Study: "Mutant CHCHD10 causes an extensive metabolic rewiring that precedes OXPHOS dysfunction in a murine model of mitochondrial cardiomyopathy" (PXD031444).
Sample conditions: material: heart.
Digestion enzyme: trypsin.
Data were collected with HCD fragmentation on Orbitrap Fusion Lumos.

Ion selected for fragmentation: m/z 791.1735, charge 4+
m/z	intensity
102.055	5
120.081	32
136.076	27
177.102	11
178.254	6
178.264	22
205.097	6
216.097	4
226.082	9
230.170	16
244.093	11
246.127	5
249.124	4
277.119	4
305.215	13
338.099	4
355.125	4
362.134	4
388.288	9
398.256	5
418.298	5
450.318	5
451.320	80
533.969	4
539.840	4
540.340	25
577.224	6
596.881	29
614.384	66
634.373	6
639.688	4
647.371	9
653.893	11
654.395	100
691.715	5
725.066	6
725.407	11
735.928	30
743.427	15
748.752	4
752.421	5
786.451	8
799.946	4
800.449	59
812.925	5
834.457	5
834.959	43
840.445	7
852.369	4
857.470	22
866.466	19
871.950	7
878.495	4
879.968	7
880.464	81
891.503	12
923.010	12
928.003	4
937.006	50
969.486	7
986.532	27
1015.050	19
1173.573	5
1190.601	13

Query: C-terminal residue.
K, that is, lysine.

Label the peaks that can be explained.
451.320 is y1, 614.384 is y2, 743.427 is y3, 857.470 is y4, 1190.601 is y7, 418.298 is b1, 647.371 is b3, 540.340 is b4++, 596.881 is b5++, 654.395 is b6++, 735.928 is b7++, 800.449 is b8++, 880.464 is b9++, 937.006 is b10++, 986.532 is b11++, 1015.050 is b12++, 840.445 is y4-NH3, 969.486 is y5-NH3, 1173.573 is y7-NH3, 871.950 is b9-NH3++, 928.003 is b10-H2O++, 177.102 is int(GF-CO), 205.097 is int(GF), 216.097 is int(EN-CO), 226.082 is int(EN-H2O), 244.093 is int(EN), 249.124 is int(FE-CO), 277.119 is int(FE), 102.055 is imm(E), 120.081 is imm(F), 136.076 is imm(Y), 305.215 is tag ion

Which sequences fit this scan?
[TMTpro]-LNDK[TMTpro]LDYEC[Carbamidomethyl]LVGFENEYK[TMTpro]
Confidence: near certain

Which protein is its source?
Complement factor H (Cfh, P06909), residues 528 to 545; the same sequence is also encoded elsewhere (other genes: 1).

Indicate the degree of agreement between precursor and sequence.
The calculated value is m/z 791.1716, and the resulting error is +2.4 ppm.